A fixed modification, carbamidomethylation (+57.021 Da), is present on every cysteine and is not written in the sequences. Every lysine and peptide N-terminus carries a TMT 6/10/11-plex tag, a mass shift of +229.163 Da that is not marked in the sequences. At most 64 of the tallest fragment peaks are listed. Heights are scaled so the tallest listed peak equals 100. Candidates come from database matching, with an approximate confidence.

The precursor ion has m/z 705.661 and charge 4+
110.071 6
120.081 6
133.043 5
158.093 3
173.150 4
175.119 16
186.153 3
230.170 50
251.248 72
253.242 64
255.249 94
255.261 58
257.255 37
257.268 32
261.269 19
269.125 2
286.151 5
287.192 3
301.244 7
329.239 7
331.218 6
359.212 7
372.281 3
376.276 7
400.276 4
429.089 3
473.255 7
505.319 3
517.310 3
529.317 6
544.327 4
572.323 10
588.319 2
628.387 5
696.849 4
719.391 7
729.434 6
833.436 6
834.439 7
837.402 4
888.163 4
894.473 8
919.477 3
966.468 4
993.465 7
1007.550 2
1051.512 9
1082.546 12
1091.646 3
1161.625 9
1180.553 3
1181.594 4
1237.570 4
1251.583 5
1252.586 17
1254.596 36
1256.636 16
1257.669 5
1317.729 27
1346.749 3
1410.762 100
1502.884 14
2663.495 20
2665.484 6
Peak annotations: 376.276 is y1; 505.319 is y2; 1091.646 is y5; 287.192 is b1; 400.276 is b2; 529.317 is b3; 628.387 is b4; 729.434 is b5; 1502.884 is b10; 372.281 is a2; 230.170 is cleaved tag
Candidate: GLEVTISTKDPEKNDEK (high)
Molecular formula: C112[13C]16H215N25[15N]4O40; Theoretical neutral mass: 2818.6099 Da; Explained intensity: 11%; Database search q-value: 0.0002; Protein match: Glutathione reductase (A0A3Q2DLQ3); Position in protein: 270-286; Neutral mass: 2818.615 Da; Order not shown by the fragments: I6-D10, P11-E12, K13-D15
Apparently also in the isolation window: ENVFNCIQR, 2+, precursor 704.86. Ions: 175.119 is y1; 473.255 is b2; 572.323 is b3; 719.391 is b4; 833.436 is b5; 837.402 is y6; 993.465 is b6

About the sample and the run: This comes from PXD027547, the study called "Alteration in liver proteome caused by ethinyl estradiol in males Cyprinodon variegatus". Organism: Cyprinodon variegatus. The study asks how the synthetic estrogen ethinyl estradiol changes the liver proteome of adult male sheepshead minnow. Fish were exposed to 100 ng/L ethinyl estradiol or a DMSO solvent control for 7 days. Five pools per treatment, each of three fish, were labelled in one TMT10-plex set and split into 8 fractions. Sample conditions: run type: fraction series; material: liver; sex: male; TMT mix: 5 ethinyl estradiol 100 ng/L pools and 5 solvent control (DMSO) pools; time: 7 days exposure. Digestion enzyme: trypsin. These spectra were measured on LTQ Orbitrap Elite.